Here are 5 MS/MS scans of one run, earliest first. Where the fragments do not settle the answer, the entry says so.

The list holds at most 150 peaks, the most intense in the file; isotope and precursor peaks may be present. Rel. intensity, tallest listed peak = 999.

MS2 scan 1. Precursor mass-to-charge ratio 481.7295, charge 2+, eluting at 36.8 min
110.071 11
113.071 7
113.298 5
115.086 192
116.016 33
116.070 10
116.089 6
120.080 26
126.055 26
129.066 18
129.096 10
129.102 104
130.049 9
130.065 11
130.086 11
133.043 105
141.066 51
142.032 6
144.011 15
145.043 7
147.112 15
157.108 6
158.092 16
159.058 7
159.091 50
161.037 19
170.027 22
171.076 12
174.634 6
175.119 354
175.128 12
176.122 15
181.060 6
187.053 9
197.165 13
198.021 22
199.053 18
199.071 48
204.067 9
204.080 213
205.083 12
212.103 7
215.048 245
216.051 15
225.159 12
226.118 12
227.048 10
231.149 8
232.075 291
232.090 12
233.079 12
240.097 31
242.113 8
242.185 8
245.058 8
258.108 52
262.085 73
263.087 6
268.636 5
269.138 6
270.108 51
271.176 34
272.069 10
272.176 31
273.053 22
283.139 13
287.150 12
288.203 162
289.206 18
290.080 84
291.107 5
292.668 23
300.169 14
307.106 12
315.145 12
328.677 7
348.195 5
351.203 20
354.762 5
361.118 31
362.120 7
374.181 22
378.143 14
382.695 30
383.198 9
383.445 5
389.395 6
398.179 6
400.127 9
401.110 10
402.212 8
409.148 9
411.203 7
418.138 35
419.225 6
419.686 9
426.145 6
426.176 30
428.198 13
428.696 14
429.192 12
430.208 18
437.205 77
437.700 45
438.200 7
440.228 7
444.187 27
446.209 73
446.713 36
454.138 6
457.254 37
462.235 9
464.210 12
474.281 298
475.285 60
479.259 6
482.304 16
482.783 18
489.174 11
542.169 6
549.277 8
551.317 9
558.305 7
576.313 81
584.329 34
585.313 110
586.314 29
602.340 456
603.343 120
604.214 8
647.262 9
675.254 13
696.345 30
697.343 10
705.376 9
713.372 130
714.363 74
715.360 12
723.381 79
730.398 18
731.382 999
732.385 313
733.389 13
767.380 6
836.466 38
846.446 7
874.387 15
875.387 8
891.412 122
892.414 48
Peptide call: AC(+57.02)Q(+0.98)QWIR
Match confidence: 99%
Other contenders: none
Chemical formula: C41H63N13O12S | Share of listed intensity explained: 67% | Bond coverage: 6 of 6 | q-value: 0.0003 | Measured neutral mass: 961.444 Da
Annotation: 175.12 (y1) | 288.20 (y2) | 474.28 (y3) | 602.34 (y4) | 731.38 (y5) | 891.41 (y6) | 446.21 (y6^2) | 232.08 (b2) | 361.12 (b3) | 489.17 (b4) | 675.25 (b5) | 157.11 (y1-H2O) | 158.09 (y1-NH3) | 271.18 (y2-NH3) | 457.25 (y3-NH3) | 584.33 (y4-H2O) | 585.31 (y4-NH3) | 874.39 (y6-NH3) | 437.70 (y6-NH3^2) | 204.08 (a2) | 647.26 (a5) | 258.11 (internal-Q(+0.98)Q) | 262.09 (internal-C(+57.02)Q(+0.98)-CO) | 272.18 (internal-WI-CO) | 287.15 (internal-QW-CO) | 290.08 (internal-C(+57.02)Q(+0.98)) | 300.17 (internal-WI) | 315.15 (internal-QW) | 418.14 (internal-C(+57.02)Q(+0.98)Q) | 444.19 (internal-Q(+0.98)QW) | 604.21 (internal-C(+57.02)Q(+0.98)QW) | 133.04 (imm. C(cam)) | 159.09 (imm. W) | 176.12 (y1+i) | 205.08 (a2+i) | 233.08 (b2+i) | 263.09 (internal-C(+57.02)Q(+0.98)-CO+i) | 289.21 (y2+i) | 362.12 (b3+i) | 438.20 (y6-NH3^2+i) | 446.71 (y6^2+i) | 475.29 (y3+i) | 586.31 (y4-NH3+i) | 603.34 (y4+i) | 732.39 (y5+i) | 733.39 (y5+2i) | 875.39 (y6-NH3+i) | 892.41 (y6+i)

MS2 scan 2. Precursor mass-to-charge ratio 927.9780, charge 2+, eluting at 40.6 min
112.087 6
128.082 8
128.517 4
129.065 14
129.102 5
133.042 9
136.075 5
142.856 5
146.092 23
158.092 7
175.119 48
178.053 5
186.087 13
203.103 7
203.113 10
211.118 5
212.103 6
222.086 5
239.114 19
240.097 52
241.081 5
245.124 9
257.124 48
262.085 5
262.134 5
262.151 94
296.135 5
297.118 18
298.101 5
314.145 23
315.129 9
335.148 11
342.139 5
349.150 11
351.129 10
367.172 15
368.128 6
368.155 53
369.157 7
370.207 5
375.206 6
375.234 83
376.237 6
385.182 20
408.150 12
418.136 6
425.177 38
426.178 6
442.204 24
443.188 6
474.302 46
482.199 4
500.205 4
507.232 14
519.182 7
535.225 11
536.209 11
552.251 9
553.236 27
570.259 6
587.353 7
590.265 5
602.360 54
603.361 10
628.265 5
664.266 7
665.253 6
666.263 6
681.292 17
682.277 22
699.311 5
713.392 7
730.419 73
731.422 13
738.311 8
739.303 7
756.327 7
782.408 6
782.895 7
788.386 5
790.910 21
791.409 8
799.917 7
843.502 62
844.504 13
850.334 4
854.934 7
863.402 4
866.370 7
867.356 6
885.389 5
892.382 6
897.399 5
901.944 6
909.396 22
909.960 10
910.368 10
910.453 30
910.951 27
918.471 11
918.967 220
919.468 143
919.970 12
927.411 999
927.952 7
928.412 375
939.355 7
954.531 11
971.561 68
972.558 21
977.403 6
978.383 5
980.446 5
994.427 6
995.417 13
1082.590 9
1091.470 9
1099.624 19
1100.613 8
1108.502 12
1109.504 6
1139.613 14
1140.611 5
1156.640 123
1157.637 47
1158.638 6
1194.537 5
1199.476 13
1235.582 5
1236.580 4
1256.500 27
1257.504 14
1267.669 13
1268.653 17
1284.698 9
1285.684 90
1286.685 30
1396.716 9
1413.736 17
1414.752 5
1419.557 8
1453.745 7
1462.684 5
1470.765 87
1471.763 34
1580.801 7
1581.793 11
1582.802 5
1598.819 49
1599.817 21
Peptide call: QQQGQQ(+0.98)GQQLQQVISR
Match confidence: 99%
Other contenders: none
Chemical formula: C75H127N27O28 | Share of listed intensity explained: 52% | Bond coverage: 14 of 15 | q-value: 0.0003 | Measured neutral mass: 1853.941 Da
Annotation: 175.12 (y1) | 262.15 (y2) | 375.23 (y3) | 474.30 (y4) | 602.36 (y5) | 730.42 (y6) | 843.50 (y7) | 971.56 (y8) | 1099.62 (y9) | 1156.64 (y10) | 1285.68 (y11) | 1413.74 (y12) | 1470.77 (y13) | 1598.82 (y14) | 799.92 (y14^2) | 257.12 (b2) | 385.18 (b3) | 442.20 (b4) | 570.26 (b5) | 699.31 (b6) | 756.33 (b7) | 158.09 (y1-NH3) | 245.12 (y2-NH3) | 713.39 (y6-NH3) | 954.53 (y8-NH3) | 1082.59 (y9-NH3) | 1139.61 (y10-NH3) | 1267.67 (y11-H2O) | 1268.65 (y11-NH3) | 1396.72 (y12-NH3) | 1453.75 (y13-NH3) | 1580.80 (y14-H2O) | 1581.79 (y14-NH3) | 790.91 (y14-H2O^2) | 854.93 (y15-H2O^2) | 239.11 (b2-H2O) | 240.10 (b2-NH3) | 367.17 (b3-H2O) | 368.16 (b3-NH3) | 425.18 (b4-NH3) | 552.25 (b5-H2O) | 553.24 (b5-NH3) | 681.29 (b6-H2O) | 682.28 (b6-NH3) | 738.31 (b7-H2O) | 739.30 (b7-NH3) | 866.37 (b8-H2O) | 867.36 (b8-NH3) | 994.43 (b9-H2O) | 995.42 (b9-NH3) | 1108.50 (b10-NH3) | 1235.58 (b11-H2O) | 918.97 (precursor-H2O^2) | 186.09 (internal-QG) | 314.15 (internal-QQG) | 315.13 (internal-GQQ(+0.98)) | 370.21 (internal-QQL) | 443.19 (internal-QGQQ(+0.98)) | 112.09 (imm. R-NH3) | 369.16 (b3-NH3+i) | 376.24 (y3+i) | 426.18 (b4-NH3+i) | 603.36 (y5+i) | 731.42 (y6+i) | 791.41 (y14-H2O^2+i) | 844.50 (y7+i) | 919.47 (precursor-H2O^2+i) | 919.97 (precursor-H2O^2+2i) | 972.56 (y8+i) | 1109.50 (b10-NH3+i) | 1140.61 (y10-NH3+i) | 1157.64 (y10+i) | 1158.64 (y10+2i) | 1236.58 (b11-H2O+i) | 1286.69 (y11+i) | 1471.76 (y13+i) | 1582.80 (y14-NH3+i) | 1599.82 (y14+i)

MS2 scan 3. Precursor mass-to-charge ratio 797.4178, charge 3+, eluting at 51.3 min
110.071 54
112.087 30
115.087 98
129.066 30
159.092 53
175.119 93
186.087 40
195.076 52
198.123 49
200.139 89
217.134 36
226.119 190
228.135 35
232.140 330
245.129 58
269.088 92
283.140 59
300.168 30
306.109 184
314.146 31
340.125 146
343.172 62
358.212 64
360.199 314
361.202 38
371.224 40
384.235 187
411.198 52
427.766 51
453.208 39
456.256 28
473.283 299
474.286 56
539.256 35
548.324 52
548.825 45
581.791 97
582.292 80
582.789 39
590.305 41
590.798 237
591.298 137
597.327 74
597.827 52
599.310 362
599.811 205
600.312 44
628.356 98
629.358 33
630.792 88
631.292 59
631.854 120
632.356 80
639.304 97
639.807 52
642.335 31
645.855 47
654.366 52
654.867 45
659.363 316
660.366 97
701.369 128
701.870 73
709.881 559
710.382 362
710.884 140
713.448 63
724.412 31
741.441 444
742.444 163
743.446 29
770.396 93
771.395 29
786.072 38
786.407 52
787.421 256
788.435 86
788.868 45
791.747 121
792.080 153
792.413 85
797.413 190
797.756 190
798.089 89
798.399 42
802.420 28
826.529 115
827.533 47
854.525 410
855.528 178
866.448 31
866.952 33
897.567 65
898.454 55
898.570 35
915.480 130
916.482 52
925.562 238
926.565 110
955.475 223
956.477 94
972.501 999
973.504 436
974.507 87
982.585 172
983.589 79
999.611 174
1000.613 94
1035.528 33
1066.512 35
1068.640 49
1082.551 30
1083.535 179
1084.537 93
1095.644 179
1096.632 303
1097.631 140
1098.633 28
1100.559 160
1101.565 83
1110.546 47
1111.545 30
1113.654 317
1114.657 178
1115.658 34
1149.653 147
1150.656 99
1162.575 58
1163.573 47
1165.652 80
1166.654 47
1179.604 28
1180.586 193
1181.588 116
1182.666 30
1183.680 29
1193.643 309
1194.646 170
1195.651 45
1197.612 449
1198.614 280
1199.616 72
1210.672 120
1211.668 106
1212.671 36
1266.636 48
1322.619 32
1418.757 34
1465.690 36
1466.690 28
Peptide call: NLRPFLLAGNN(-17.03)PQGQQWLQGR
Match confidence: 35%
Other contenders: NLRPFLIAGNN(-17.03)PQGQQWLQGR (35%)
The sequence fits with Ile and with Leu.
Measured neutral mass: 2389.232 Da
Annotation (best match): 175.12 (y1) | 232.14 (y2) | 360.20 (y3) | 473.28 (y4) | 659.36 (y5) | 787.42 (y6) | 915.48 (y7) | 972.50 (y8) | 1100.56 (y9) | 1197.61 (y10) | 599.31 (y10^2) | 1465.69 (y13) | 228.14 (b2) | 384.24 (b3) | 628.36 (b5) | 741.44 (b6) | 371.22 (b6^2) | 854.53 (b7) | 427.77 (b7^2) | 925.56 (b8) | 982.59 (b9) | 1096.63 (b10) | 1193.64 (b11) | 597.33 (b11^2) | 645.86 (b12^2) | 1418.76 (b13) | 709.88 (b13^2) | 802.42 (b15^2) | 866.45 (b16^2) | 343.17 (y3-NH3) | 456.26 (y4-NH3) | 642.34 (y5-NH3) | 770.40 (y6-NH3) | 898.45 (y7-NH3) | 1083.54 (y9-NH3) | 1180.59 (y10-NH3) | 590.80 (y10-NH3^2) | 639.30 (y11-NH3^2) | 724.41 (b6-NH3) | 701.37 (b13-NH3^2) | 200.14 (a2) | 713.45 (a6) | 826.53 (a7) | 897.57 (a8) | 1165.65 (a11) | 791.75 (precursor-NH3^3) | 129.07 (internal-AG) | 186.09 (internal-QG) | 195.08 (internal-N(-17.03)P) | 198.12 (internal-PQ-CO) | 217.13 (internal-PF-CO) | 226.12 (internal-PQ) | 245.13 (internal-PF) | 269.09 (internal-GNN(-17.03)) | 283.14 (internal-PQG) | 314.15 (internal-QGQ) | 340.13 (internal-AGNN(-17.03)) | 358.21 (internal-PFL) | 411.20 (internal-PQGQ) | 539.26 (internal-PQGQQ) | 112.09 (imm. R-NH3) | 159.09 (imm. W) | 361.20 (y3+i) | 474.29 (y4+i) | 591.30 (y10-NH3^2+i) | 597.83 (b11^2+i) | 599.81 (y10^2+i) | 600.31 (y10^2+2i) | 629.36 (b5+i) | 639.81 (y11-NH3^2+i) | 660.37 (y5+i) | 701.87 (b13-NH3^2+i) | 710.38 (b13^2+i) | 710.88 (b13^2+2i) | 742.44 (b6+i) | 743.45 (b6+2i) | 771.40 (y6-NH3+i) | 792.08 (precursor-NH3^3+i) | 792.41 (precursor-NH3^3+2i) | 827.53 (a7+i) | 855.53 (b7+i) | 866.95 (b16^2+i) | 898.57 (a8+i) | 916.48 (y7+i) | 926.57 (b8+i) | 973.50 (y8+i) | 974.51 (y8+2i) | 983.59 (b9+i) | 1084.54 (y9-NH3+i) | 1097.63 (b10+i) | 1098.63 (b10+2i) | 1101.57 (y9+i) | 1166.65 (a11+i) | 1181.59 (y10-NH3+i) | 1194.65 (b11+i) | 1195.65 (b11+2i) | 1198.61 (y10+i) | 1199.62 (y10+2i) | 1466.69 (y13+i)

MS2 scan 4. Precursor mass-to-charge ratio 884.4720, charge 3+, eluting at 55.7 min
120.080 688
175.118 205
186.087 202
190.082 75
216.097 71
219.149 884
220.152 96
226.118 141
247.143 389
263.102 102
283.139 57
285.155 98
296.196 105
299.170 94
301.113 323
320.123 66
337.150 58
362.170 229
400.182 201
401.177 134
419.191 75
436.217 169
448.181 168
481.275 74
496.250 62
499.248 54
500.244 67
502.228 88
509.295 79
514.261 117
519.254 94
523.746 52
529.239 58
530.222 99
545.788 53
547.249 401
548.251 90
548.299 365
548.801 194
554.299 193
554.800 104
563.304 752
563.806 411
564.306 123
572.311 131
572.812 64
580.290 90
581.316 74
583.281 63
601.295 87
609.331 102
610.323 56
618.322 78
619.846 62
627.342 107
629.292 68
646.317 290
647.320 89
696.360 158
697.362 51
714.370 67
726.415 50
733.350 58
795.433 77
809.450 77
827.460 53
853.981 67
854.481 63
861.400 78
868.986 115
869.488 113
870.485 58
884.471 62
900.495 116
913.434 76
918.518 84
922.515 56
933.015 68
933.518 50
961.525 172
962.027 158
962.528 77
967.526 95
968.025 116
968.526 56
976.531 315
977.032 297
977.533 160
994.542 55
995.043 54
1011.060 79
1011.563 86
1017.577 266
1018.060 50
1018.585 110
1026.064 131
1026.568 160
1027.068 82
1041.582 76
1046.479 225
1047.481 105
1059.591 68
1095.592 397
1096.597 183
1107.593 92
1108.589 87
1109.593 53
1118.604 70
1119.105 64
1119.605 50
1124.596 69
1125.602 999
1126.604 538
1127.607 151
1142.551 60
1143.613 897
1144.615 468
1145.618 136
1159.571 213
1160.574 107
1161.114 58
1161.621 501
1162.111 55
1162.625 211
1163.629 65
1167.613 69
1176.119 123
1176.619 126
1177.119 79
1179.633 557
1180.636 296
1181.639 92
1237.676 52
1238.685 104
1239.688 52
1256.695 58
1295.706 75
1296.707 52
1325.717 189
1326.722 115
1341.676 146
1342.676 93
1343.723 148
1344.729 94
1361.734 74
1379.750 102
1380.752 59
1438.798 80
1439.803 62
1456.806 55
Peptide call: VFDGQVSQGQLLSIPQGFSVVK(+162.05)R
Match confidence: 90%
Other contenders: none
Chemical formula: C118H191N31O38 | Share of listed intensity explained: 37% | Bond coverage: 12 of 22 | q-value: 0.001 | Measured neutral mass: 2650.394 Da
Annotation: 175.12 (y1) | 1179.63 (y9) | 1379.75 (y11) | 247.14 (b2) | 362.17 (b3) | 419.19 (b4) | 547.25 (b5) | 646.32 (b6) | 733.35 (b7) | 861.40 (b8) | 1046.48 (b10) | 1159.57 (b11) | 1161.62 (y9-H2O) | 581.32 (y9-H2O^2) | 1361.73 (y11-H2O) | 994.54 (y17-H2O^2) | 401.18 (b4-H2O) | 529.24 (b5-H2O) | 530.22 (b5-NH3) | 629.29 (b6-NH3) | 1142.55 (b11-NH3) | 1341.68 (b13-H2O) | 219.15 (a2) | 519.25 (a5) | 618.32 (a6) | 884.47 (precursor^3) | 283.14 (internal-PQG) | 285.16 (internal-GQV) | 299.17 (internal-GQL) | 301.11 (internal-DGQ) | 320.12 (internal-FDG) | 400.18 (internal-DGQV) | 448.18 (internal-FDGQ) | 120.08 (imm. F) | 220.15 (a2+i) | 548.25 (b5+i) | 647.32 (b6+i) | 995.04 (y17-H2O^2+i) | 1047.48 (b10+i) | 1160.57 (b11+i) | 1162.63 (y9-H2O+i) | 1163.63 (y9-H2O+2i) | 1180.64 (y9+i) | 1181.64 (y9+2i) | 1342.68 (b13-H2O+i) | 1380.75 (y11+i)

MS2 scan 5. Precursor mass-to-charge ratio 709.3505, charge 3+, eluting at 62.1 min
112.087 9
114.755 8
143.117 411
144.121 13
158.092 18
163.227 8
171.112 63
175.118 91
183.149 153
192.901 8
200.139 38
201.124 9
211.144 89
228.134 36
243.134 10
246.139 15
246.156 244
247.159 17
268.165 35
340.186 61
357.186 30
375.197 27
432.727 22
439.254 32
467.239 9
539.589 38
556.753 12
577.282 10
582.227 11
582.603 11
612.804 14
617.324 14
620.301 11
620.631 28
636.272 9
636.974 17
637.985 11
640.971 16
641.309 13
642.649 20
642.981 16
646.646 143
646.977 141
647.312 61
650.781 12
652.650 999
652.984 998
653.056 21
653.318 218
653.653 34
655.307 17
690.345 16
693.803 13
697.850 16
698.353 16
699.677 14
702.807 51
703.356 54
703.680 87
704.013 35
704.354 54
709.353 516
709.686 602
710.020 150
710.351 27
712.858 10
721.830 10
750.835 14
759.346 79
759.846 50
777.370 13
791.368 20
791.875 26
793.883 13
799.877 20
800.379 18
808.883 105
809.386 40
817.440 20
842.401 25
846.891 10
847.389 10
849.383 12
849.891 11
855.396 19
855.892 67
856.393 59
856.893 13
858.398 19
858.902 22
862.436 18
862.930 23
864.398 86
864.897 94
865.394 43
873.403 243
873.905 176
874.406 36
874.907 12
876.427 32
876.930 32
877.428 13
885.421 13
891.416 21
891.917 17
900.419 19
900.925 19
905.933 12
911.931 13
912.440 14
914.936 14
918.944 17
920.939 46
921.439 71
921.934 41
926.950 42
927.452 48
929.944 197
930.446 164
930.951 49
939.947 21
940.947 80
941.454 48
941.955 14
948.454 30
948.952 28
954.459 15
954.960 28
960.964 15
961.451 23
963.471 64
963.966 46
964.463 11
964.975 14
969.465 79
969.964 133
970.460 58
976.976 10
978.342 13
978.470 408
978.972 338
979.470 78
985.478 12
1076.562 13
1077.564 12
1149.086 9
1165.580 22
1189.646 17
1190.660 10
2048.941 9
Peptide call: no reliable match
Measured neutral mass: 2125.030 Da

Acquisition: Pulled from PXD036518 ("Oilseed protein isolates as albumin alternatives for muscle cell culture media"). Experimental condition: organism: Brassica napus; material: rapeseed protein isolate; extract: alkaline extraction, acid precipitation, soluble at pH 7.2, ultrafiltration 3 kDa. Proteolysis: trypsin. The instrument in this experiment was Orbitrap Exploris 480; ions were fragmented by HCD.